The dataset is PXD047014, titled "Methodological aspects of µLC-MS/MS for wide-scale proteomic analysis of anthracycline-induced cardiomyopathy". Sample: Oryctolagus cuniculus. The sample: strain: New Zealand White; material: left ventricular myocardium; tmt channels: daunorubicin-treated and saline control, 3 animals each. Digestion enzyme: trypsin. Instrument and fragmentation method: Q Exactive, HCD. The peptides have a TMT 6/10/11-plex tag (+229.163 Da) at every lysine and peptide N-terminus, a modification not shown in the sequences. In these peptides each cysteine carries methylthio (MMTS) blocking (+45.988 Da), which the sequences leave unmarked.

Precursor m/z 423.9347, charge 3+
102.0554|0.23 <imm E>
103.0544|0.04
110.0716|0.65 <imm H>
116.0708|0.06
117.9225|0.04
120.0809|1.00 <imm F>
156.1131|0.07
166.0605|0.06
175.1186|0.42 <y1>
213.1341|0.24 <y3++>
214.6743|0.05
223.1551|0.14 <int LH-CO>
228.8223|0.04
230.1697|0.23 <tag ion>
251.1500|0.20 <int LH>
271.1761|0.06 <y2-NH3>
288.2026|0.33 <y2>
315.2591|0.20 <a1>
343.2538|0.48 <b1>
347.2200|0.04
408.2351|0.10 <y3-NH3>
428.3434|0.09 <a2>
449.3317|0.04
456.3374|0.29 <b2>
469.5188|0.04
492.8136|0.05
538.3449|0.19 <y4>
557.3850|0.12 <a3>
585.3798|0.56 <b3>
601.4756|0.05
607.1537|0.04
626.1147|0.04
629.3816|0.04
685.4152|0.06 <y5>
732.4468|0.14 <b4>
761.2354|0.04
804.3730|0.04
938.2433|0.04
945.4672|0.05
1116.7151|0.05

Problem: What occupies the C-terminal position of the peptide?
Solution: Arginine, i.e. R.

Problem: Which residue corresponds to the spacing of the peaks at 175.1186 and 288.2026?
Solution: The gap amounts to 113.0840; the matching residue is leucine or isoleucine (L/I) at residue mass 113.0841.

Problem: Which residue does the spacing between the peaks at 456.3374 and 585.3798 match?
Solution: A gap of 129.0424 fits glutamate (E), residue mass 129.0426.

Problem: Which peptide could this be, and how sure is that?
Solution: LIEFLHLR (confidence 99%)

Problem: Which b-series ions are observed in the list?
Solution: b1, b2, b3 and b4.